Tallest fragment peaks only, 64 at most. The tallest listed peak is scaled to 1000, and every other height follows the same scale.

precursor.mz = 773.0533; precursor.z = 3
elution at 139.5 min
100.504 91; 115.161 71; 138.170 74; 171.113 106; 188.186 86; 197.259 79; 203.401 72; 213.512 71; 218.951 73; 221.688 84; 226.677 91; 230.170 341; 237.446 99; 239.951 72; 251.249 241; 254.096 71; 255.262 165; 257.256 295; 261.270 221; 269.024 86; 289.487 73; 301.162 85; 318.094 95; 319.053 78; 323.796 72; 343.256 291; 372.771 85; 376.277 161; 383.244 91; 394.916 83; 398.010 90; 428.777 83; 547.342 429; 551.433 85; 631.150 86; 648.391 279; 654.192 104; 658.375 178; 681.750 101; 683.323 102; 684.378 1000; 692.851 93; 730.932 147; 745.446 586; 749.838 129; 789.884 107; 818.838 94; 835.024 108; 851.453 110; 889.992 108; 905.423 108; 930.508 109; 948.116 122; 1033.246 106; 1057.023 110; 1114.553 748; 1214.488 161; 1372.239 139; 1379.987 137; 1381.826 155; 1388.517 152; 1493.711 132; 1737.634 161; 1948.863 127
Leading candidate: [TMT6plex]-LPEDISDDVDEDPTGNK[TMT6plex]
Conf.: 0.90
Elemental formula: C92[13C]8H159N21[15N]2O39
Mass error: +0.3 ppm
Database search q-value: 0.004
Taxon: Mytilus galloprovincialis
Observed mass: 2316.138 Da
Residues the ladder does not order: P2-D4, I5-D8, V9-D12, G15-N16
Assigned peaks: 230.170 cleaved tag, 318.094 int(SDD), 343.256 b1, 376.277 y1, 547.342 y3, 648.391 y4, 684.378 b4, 745.446 y5, 1114.553 b8

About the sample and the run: Sampled organism(s): Mytilus galloprovincialis. Recorded for this sample: run type: fraction series; material: gills; mixed conditions: control, solvent control (acetone) and TDCPP 10 µg/L at 7 and 28 days; extract: high pH reversed-phase peptide fraction; fraction: fraction 1. For digestion, trypsin was used. Recorded on LTQ Orbitrap Elite.